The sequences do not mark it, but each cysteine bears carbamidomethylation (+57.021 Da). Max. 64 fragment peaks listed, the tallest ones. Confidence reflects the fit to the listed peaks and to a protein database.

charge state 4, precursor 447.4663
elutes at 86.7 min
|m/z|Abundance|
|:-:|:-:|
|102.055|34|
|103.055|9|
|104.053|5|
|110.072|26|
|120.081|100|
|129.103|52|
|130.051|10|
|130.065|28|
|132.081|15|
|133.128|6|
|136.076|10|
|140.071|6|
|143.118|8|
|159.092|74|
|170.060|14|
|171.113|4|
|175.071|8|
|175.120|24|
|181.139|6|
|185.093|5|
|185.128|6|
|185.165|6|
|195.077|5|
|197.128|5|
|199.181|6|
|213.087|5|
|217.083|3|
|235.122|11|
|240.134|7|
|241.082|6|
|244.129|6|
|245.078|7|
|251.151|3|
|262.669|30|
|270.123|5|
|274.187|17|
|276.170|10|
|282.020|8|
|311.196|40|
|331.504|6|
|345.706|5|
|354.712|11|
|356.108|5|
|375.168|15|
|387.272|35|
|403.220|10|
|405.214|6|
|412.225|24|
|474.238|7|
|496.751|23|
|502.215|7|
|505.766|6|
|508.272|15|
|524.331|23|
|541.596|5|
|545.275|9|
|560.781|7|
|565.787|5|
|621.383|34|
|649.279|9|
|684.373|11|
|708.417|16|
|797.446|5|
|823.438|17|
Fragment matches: imm E = 102.06 | imm H = 110.07 | imm F = 120.08 | imm W = 159.09 | y1 = 175.12 | int(SP) = 185.09 | int(ED-CO) = 217.08 | int(ED) = 245.08 | int(HI) = 251.15 | y4^2 = 262.67 | y2 = 274.19 | b2 = 276.17 | y5^2 = 311.20 | y6-H2O^2 = 345.71 | y6^2 = 354.71 | y3 = 387.27 | y7-H2O^2 = 403.22 | b3 = 405.21 | y7^2 = 412.23 | y8-NH3^2 = 496.75 | int(KEED) = 502.22 | y4 = 524.33 | y9-H2O^2 = 560.78 | y5 = 621.38 | b5 = 649.28 | y6 = 708.42 | y7 = 823.44
Best hit: FKEEDEWDSPHIVR (prob. 99%)
Modifications: none; Formula: C80H115N21O26; Precursor error: +2.2 ppm; Share of listed intensity explained: 64%; Bonds covered: 10 of 13; Protein's organism: Homo sapiens; Order taken from the database: F1-K2, E4-D5, E6-W7

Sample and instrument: Source organism: Homo sapiens. Experimental condition: material: cultured cells; method: SILAC triplex (light, medium, heavy), Q Exactive HCD DDA; mixed cell types: embryonic stem cells, embryonic stem cell-derived MSC, bone marrow-derived MSC; extract: chromatin-bound protein fraction; fraction: 2. The fragments were produced by HCD.